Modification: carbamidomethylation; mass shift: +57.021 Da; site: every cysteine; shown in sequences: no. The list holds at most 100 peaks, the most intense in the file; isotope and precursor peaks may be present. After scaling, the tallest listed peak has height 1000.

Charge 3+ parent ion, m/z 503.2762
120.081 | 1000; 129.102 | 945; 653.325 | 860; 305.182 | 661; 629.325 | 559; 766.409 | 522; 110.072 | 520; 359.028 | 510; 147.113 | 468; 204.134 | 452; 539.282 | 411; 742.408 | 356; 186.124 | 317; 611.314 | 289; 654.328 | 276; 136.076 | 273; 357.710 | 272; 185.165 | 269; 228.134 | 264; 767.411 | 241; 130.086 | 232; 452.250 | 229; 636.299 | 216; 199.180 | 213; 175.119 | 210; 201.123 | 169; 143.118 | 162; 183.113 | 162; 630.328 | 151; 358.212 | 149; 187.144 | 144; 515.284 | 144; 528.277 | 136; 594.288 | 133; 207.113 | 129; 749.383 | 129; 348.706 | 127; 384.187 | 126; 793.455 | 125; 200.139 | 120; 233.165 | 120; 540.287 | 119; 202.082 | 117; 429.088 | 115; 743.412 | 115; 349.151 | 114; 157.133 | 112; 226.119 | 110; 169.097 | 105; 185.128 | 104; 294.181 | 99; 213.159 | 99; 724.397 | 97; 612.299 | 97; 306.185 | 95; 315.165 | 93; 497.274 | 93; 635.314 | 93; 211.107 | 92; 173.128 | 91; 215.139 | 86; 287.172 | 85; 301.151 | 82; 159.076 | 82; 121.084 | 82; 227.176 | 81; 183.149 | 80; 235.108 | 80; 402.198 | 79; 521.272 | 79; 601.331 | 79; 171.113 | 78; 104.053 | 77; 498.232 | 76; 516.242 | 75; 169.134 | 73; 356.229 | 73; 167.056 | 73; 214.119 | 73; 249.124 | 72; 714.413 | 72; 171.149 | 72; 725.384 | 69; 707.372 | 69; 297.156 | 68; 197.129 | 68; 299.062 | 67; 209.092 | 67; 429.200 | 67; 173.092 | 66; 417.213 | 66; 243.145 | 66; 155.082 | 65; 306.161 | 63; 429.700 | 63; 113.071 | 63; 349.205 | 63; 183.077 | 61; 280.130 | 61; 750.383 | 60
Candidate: LNKGDTILNSFTGK
Confidence in the match: 0.99
Mods: none | Molecular formula: C66H110N18O22 | Precursor mass error: +1.7 ppm | Intensity explained: 67% | Bonds covered: 11 of 13 | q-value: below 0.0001 | Protein match: Elongation factor G (fusA, B6ENH1)
Annotation: imm(F) 120.08 | imm(F) isotope 121.08 | y1-H2O 129.10 | y1-NH3 130.09 | y1 147.11 | int TG 159.08 | y2-H2O 186.12 | int TI-CO 187.14 | int TI-H2O 197.13 | int IL-CO 199.18 | a2 200.14 | int NS 202.08 | y2 204.13 | int SF-CO 207.11 | b2-NH3 211.11 | int TI 215.14 | int IL 227.18 | b2 228.13 | int SF 235.11 | int NK 243.15 | int FT 249.12 | y3-H2O 287.17 | int KGD 301.15 | y3 305.18 | b6-H2O++ 306.16 | y3 isotope 306.19 | b6++ 315.17 | int NSF 349.15 | b3 356.23 | int KGDT 402.20 | y4 452.25 | precursor-H2O+++ 497.27 | y5-H2O 521.27 | b5 528.28 | y5 539.28 | y5 isotope 540.29 | a6 601.33 | b6-H2O 611.31 | b6-NH3 612.30 | b6 629.33 | b6 isotope 630.33 | y6-H2O 635.31 | y6-NH3 636.30 | y6 653.33 | y6 isotope 654.33 | a7 714.41 | b7-H2O 724.40 | b7-NH3 725.38 | b7 742.41 | b7 isotope 743.41 | y7-NH3 749.38 | y7-NH3 isotope 750.38 | y7 766.41 | y7 isotope 767.41

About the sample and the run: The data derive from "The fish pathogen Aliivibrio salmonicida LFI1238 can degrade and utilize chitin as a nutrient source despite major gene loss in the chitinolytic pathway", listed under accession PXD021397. The sample is from Aliivibrio salmonicida LFI1238. Recorded for this sample: strain: LFI1238; medium: minimal medium with 1% beta-chitin as sole carbon source; time: mid-exponential phase. The digest was prepared with trypsin. Instrument: Q Exactive, HCD.